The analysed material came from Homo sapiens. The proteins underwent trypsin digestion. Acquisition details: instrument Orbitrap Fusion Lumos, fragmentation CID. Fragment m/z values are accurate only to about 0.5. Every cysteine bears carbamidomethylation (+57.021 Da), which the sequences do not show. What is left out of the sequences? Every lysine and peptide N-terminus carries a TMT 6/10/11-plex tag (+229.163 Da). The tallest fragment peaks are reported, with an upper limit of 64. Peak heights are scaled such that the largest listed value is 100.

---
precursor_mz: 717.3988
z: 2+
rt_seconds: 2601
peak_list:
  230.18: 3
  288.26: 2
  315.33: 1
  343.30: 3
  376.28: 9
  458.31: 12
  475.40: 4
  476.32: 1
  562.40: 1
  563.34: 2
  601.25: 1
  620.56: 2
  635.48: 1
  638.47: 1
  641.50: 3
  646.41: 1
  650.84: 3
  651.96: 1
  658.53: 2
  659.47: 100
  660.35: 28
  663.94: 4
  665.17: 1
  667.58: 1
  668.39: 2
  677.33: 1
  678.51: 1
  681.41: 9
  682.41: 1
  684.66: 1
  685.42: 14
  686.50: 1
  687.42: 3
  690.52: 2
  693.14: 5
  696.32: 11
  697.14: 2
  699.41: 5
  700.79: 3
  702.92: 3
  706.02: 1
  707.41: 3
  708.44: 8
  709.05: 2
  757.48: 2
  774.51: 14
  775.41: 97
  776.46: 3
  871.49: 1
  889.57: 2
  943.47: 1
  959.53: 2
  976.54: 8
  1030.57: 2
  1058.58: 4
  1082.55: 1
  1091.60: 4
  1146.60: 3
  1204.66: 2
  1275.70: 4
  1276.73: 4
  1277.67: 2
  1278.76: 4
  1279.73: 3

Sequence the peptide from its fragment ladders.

From precursor m/z 717.3988 and charge 2+, the neutral mass comes to 1432.783 Da.

The y-ion series, read from the C-terminus, with a start of 19.018 (water plus a proton):
y1 376.28: +357.26 = K(+229.16)
y2 475.40: +99.12 = V
y3 562.40: +87.00 = S
y4 659.47: +97.07 = P
y5 774.51: +115.04 = D
y7 976.54: +202.03 = a gap, perhaps A + M, or D + S, or T + T
y8 1091.60: +115.06 = D
Last y ion to whole peptide (MH+): 342.19 = L/I with the terminal +229.16

b ladder as read from the N-terminus, with a proton (1.007) as the base:
b1 343.30: +342.29 = L/I with the terminal +229.16
b2 458.31: +115.01 = D
b ion 775.41: +317.10 = a gap, perhaps M + W
b ion 1058.58: +283.17 = a gap, perhaps P + W
Between the last b ion and the whole peptide (MH+ - H2O): 357.20 = K(+229.16)

The steps fix LD<202.03>DPSVK, where a mass stands for residues that they leave open. L stands for leucine or isoleucine, which have the same mass.

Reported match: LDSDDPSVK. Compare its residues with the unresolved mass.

202.03: SD, 202.059 by calculation
The whole peptide comes to 1432.782 Da, against 1432.783 measured.

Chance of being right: 0.99
Peak annotations:
ion	m/z
b1	343.30
y1	376.28
b2	458.31
y2	475.40
y2 isotope	476.32
y3	562.40
y4-H2O	641.50
y4	659.47
parent-H2O++	708.44
y5	774.51
b5	775.41
b5 isotope	776.46
y7	976.54
b8	1058.58
y8	1091.60